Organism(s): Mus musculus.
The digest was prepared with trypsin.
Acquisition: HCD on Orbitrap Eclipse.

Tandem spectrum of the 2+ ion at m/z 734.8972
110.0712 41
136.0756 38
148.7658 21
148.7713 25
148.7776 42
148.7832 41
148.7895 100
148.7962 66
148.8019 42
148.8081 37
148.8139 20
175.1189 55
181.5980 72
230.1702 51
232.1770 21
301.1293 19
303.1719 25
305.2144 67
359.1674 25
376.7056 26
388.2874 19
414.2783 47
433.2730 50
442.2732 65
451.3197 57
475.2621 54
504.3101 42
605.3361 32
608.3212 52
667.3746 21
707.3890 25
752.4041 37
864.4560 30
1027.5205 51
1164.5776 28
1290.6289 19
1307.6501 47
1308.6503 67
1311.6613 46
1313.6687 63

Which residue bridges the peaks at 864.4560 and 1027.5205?
For a gap of 163.0645, the match is tyrosine (Y), with residue mass 163.0633.

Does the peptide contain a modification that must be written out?
Yes (a TMTpro tag on the N-terminus).

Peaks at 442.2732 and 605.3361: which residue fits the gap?
The interval measures 163.0629 and matches tyrosine (Y), residue mass 163.0633.

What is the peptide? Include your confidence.
#1 (tmtpro)-HYFIEVNSR (confidence 99%)

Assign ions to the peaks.
110.0712 imm(H), 136.0756 imm(Y), 175.1189 y1, 305.2144 cleaved tag, 359.1674 y3-NH3, 414.2783 a1, 442.2732 b1, 475.2621 y4, 605.3361 b2, 752.4041 b3, 864.4560 y7, 1027.5205 y8

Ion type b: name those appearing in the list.
b1, b2 and b3.

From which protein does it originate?
Pyruvate carboxylase, mitochondrial (Pc, Q05920), residues 320 to 328 (not unique: other genes encoding it, 1).

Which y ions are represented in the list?
y1, y4, y7 and y8.

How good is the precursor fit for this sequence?
The expected m/z is 734.8970, making the error +0.2 ppm.